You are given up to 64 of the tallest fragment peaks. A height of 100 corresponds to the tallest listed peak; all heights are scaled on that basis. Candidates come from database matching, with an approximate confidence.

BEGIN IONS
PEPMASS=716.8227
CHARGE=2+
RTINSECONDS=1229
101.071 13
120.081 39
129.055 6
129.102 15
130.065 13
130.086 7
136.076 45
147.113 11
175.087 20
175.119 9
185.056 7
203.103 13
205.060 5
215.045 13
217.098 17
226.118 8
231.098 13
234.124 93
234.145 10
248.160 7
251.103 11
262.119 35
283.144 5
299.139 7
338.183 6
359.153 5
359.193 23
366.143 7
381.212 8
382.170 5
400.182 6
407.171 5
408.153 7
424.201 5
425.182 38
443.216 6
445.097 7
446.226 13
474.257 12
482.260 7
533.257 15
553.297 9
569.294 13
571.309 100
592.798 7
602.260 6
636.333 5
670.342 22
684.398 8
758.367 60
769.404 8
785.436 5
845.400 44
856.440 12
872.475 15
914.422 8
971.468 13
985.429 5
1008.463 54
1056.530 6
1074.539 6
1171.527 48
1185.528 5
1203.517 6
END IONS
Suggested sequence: NFYYSPQSSPDK
Est. probability: 99%
Mass error: +0.1 ppm | Bond coverage: 8 of 11 | Taxon: Homo sapiens | Residues whose order the peaks leave open: N1-F2, P6-Q7, P10-D11
Annotated peaks: 101.071 (imm Q), 120.081 (imm F), 129.102 (y_1-H2O), 130.086 (y_1-NH3), 136.076 (imm Y), 147.113 (y_1), 226.118 (int PQ), 234.124 (a_2), 251.103 (int YS), 262.119 (b_2), 359.193 (y_3), 400.182 (int SPQS), 407.171 (b_3-H2O), 408.153 (b_3-NH3), 425.182 (b_3), 446.226 (y_4), 533.257 (y_5), 758.367 (y_7), 845.400 (y_8), 1008.463 (y_9)

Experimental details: Sample from Homo sapiens. Sample conditions: material: high density lipoprotein (HDL) particles; clinical group: chronic heart failure, NYHA class IIIb; fraction: SCX salt step 10 mM; method: 2D SCX/RP LC-MS/MS, Q Exactive. How were the ions fragmented? By HCD.